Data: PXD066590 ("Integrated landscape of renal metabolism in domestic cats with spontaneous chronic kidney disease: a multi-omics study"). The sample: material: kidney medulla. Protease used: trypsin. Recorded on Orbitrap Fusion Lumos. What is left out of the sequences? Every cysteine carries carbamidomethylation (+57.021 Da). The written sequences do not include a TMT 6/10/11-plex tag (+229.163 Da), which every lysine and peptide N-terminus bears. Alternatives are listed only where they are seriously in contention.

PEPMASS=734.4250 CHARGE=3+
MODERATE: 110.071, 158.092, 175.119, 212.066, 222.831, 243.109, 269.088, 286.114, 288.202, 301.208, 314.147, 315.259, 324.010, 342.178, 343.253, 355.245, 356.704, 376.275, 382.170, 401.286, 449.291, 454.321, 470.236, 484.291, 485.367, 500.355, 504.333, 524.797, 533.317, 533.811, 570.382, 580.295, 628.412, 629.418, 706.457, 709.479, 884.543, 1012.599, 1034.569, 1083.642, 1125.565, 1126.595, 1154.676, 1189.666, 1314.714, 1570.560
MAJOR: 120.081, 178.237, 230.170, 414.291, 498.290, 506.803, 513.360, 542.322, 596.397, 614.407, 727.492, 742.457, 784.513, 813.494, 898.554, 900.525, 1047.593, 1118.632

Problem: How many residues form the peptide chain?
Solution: A total of 19 residues.

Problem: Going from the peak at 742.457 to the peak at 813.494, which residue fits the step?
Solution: A gap of 71.037 fits alanine (A), residue mass 71.037.

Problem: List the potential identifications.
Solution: ALVTLGNNAAFSANQVIIR [99%]

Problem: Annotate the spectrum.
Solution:
175.12: y1
288.20: y2
401.29: y3
500.36: y4
628.41: y5
742.46: y6
813.49: y7
900.53: y8
1047.59: y9
1118.63: y10
1189.67: y11
301.21: b1
414.29: b2
513.36: b3
614.41: b4
727.49: b5
784.51: b6
898.55: b7
1012.60: b8
1083.64: b9
1154.68: b10
158.09: y1-NH3
596.40: b4-H2O
709.48: b5-H2O
485.37: a3
243.11: NQ internal
286.11: GNN internal
314.15: ANQ internal
342.18: NQV internal
120.08: F immonium
230.17: intact tag

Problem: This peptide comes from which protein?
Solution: Armadillo repeat-containing domain-containing protein (LYPLA2, A0ABI7XXY3), residues 82 to 100.

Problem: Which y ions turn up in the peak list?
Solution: y1, y2, y3, y4, y5, y6, y7, y8, y9, y10 and y11.